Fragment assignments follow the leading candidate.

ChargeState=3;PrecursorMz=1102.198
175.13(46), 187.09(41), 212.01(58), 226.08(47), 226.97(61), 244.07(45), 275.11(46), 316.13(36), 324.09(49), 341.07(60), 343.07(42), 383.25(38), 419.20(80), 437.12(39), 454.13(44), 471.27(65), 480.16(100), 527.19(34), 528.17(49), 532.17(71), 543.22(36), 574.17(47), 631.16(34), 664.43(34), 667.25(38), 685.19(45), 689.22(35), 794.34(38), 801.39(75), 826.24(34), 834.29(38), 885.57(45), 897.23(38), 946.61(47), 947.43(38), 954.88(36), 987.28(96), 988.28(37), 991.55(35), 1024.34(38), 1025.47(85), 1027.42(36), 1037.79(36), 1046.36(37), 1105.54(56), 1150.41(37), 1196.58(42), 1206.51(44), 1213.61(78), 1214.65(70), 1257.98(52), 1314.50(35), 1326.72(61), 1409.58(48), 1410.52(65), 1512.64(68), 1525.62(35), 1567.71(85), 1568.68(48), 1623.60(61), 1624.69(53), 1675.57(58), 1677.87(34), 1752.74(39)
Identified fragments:
| m/z | ion |
|---|---|
| 175.13 | y1 |
| 471.27 | y4 |
| 528.17 | y5 |
| 801.39 | y8 |
| 987.28 | y9 |
| 1213.61 | y11 |
| 1326.72 | y12 |
| 1512.64 | y13 |
| 244.07 | b2 |
| 343.07 | b3 |
| 480.16 | b4 |
| 826.24 | b6 |
| 1046.36 | b17 2+ |
| 897.23 | b7 or b15 2+ |
| 988.28 | y9 isotope |
| 1214.65 | y11 isotope |
Shortlist:
  (+43.01)-AEVHWC(+57.02)APSSPVHQYWLLLWEGSGAPQR (90%)
Molecular formula: C151H214N42O41S | Calculated mass: 3303.5672 Da | Explained intensity: 30% | Bond coverage: 12 of 27 | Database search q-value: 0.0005 | Measured neutral mass: 3303.572 Da | Order not fixed by the main ion series: A1-E2, W5-C6, A7-Y15, E21-S23, A25-Q27

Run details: The digest was prepared with trypsin. Frag. method: HCD. Fragments were measured at unit resolution, so match them within 0.5 m/z.